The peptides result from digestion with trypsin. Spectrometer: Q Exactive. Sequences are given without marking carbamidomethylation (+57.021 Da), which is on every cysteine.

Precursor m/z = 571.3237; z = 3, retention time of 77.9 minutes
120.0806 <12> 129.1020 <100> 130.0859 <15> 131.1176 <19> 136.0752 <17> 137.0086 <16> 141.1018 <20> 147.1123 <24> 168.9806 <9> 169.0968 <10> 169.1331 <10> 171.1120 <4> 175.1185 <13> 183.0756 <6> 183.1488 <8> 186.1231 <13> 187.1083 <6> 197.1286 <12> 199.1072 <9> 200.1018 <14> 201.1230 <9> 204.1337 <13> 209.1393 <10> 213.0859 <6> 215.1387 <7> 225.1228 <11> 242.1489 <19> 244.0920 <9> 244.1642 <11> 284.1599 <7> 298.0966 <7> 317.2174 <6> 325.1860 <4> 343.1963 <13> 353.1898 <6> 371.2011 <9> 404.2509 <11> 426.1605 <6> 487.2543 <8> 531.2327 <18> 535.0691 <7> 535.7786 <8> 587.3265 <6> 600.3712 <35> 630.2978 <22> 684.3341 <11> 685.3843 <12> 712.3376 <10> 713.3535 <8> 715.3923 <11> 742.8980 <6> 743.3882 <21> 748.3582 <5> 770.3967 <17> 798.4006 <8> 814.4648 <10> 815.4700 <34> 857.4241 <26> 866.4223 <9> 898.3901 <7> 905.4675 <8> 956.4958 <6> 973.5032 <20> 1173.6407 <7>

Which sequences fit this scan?
KVDPVSSGKVDPVSLGK (99%)

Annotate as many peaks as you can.
| m/z | ion |
|---|---|
| 129.10 | y1-18 |
| 130.09 | y1-17 |
| 147.11 | y1 |
| 186.12 | y2-18 |
| 187.11 | y2-17 |
| 204.13 | y2 |
| 284.16 | internal PVS |
| 317.22 | y3 |
| 325.19 | b3-18 |
| 343.20 | b3 |
| 404.25 | y4 |
| 587.33 | y12(2+) |
| 600.37 | y6 |
| 685.38 | y14(2+) |
| 715.39 | y7 |
| 742.90 | y15(2+) |
| 770.40 | b8 |
| 814.46 | y8 |
| 1173.64 | y12 |

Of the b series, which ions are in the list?
b3 and b8.

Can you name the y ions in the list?
y1, y2, y3, y4, y6, y7, y8, y12, y14 and y15.

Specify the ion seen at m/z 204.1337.
Peak m/z 204.1337 -> y2: the last 2 residues (GK), charge 1+.

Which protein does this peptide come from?
G protein-regulated inducer of neurite outgrowth 1 (GPRIN1, H9FPJ5, Macaca mulatta), residues 407 to 423.